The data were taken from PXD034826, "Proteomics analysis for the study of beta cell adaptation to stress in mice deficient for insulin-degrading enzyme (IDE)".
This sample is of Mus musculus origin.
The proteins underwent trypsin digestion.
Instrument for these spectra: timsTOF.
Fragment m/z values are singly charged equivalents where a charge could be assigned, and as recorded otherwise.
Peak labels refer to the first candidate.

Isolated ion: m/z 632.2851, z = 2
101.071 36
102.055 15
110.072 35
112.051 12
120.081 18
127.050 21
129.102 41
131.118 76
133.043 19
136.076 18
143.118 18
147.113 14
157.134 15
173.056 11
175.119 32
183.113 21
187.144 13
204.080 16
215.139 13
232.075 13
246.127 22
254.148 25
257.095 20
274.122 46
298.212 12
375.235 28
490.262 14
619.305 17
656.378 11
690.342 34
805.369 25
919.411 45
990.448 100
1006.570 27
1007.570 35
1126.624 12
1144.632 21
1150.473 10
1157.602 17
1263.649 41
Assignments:
175.119 y1
375.235 y3
490.262 y4
619.305 y5
690.342 y6
805.369 y7
919.411 y8
990.448 y9
1150.473 y10
274.122 b2
246.127 a2
102.055 immonium E
133.043 immonium C(cam)
Best candidate: LC[Carbamidomethyl]ANDAEDSLR, very strong, 99%
Elemental formula: C49H82N16O21S; Bond coverage: 9 of 10; Protein: GPI inositol-deacylase (Pgap1, Q3UUQ7); Protein positions: 804-814